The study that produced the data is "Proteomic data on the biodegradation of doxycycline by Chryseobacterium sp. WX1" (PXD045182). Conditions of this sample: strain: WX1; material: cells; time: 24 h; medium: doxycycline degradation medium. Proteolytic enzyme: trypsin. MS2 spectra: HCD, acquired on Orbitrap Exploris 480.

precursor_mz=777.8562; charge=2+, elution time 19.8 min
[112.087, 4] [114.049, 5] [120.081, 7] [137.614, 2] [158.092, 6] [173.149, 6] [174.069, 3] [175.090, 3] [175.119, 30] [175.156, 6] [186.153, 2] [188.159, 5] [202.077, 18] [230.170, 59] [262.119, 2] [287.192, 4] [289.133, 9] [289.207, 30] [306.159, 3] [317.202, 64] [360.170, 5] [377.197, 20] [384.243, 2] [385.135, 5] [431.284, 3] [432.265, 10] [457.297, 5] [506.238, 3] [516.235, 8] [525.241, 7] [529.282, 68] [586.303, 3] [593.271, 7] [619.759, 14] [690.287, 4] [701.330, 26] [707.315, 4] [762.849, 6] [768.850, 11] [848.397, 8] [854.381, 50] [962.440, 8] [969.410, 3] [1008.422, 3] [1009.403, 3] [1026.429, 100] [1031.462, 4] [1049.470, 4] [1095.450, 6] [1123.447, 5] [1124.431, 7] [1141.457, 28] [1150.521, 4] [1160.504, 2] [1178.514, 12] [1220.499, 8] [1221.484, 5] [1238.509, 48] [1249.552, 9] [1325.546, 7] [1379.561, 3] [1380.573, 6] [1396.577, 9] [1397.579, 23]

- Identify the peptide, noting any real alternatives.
  1) [TMT6plex]-SPN[Deamidated]GDFNSEAMR, 0.99

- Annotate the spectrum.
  {"y9+": 1026.43, "b3+": 529.28, "b1+": 317.20, "tag ion": 230.17, "y7+": 854.38, "y11+": 1238.51, "y1+": 175.12, "a1+": 289.21, "y10+": 1141.46, "b5+": 701.33, "y3+": 377.20, "y11++": 619.76, "b9+": 1178.51, "prec-H2O++": 768.85, "y2-NH3+": 289.13, "b10+": 1249.55, "b7+": 962.44, "b6+": 848.40, "y11-H2O+": 1220.50, "imm F": 120.08, "y5+": 593.27, "y10-NH3+": 1124.43, "y1-NH3+": 158.09, "y3-NH3+": 360.17, "y10-H2O+": 1123.45, "internal PN[Deamidated]GD": 385.14, "y11-NH3+": 1221.48, "y6+": 707.32, "b8-H2O+": 1031.46, "a9+": 1150.52, "b8+": 1049.47, "imm R-NH3": 112.09, "y6-NH3+": 690.29, "y2+": 306.16, "b4+": 586.30, "y9-NH3+": 1009.40, "y4+": 506.24, "y8+": 969.41, "y9-H2O+": 1008.42, "b9-H2O+": 1160.50, "internal FN": 262.12}

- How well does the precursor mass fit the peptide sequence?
  The theoretical m/z is 777.8564, which gives an error of -0.3 ppm.

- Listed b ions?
  b1, b3, b4, b5, b6, b7, b8, b9 and b10.

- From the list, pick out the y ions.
  y1, y2, y3, y4, y5, y6, y7, y8, y9, y10 and y11.

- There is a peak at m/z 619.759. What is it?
  That's y11++ at m/z 619.759, in other words the last 11 residues (PNGDFNSEAMR), charge 2+.